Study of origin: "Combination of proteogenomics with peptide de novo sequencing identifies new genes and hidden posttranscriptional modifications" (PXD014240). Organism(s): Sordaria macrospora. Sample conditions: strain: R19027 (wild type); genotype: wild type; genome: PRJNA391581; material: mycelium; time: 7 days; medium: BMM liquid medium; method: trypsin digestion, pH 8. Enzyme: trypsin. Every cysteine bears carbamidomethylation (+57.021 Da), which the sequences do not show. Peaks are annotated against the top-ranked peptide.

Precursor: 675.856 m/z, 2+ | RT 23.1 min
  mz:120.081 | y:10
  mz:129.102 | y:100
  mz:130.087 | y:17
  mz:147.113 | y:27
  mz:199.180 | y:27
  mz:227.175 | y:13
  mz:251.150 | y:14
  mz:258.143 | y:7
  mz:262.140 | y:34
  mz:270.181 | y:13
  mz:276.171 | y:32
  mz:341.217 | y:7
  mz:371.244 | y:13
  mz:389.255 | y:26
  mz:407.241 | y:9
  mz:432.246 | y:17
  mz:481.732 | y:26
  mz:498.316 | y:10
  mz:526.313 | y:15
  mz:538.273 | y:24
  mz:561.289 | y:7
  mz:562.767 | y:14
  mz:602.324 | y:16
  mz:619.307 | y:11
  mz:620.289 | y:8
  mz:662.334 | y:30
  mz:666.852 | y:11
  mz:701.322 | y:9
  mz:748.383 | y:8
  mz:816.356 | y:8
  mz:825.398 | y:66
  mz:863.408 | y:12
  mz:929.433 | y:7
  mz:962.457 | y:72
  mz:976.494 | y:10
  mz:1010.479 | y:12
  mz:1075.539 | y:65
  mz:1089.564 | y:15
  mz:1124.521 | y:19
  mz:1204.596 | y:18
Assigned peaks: 147.11: y1 +K, 262.14: y2 +D, 432.25: y4 +GI, 561.29: y5 +E, 662.33: y6 +T, 825.40: y7 +Y, 962.46: y8 +H, 481.73: y8(2+), 1075.54: y9 +L, 538.27: y9(2+), 602.32: y10(2+) +K, 276.17: b2 +FK, 389.26: b3 +L, 526.31: b4 +H, 976.49: b8, 1089.56: b9 +I, 1204.60: b10 +D, 129.10: y1-H2O, 130.09: y1-NH3, 371.24: b3-H2O, 498.32: a4, 666.85: precursor-H2O(2+), 251.15: int. LH, 120.08: F immonium
Ranking:
- FKLHYTEGIDK 0.99
Modified residues: none
Molecular formula: C63H95N15O18
Bonds covered: 10 of 10
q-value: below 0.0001
Protein: Dehydrogenase FUB6 (SMACR_05844, A0A8S8ZIN7)
Residues: 320-330
Organism: Sordaria macrospora
Observed mass: 1349.697 Da
Order not fixed by the main ion series: none
Another precursor seems to contribute: LLNFDKTDEQK/2 at m/z 675.85, with 227.18: b2, 341.22: b3, 620.29: y5, 748.38: y6, 863.41: y7, 1010.48: y8, 1124.52: y9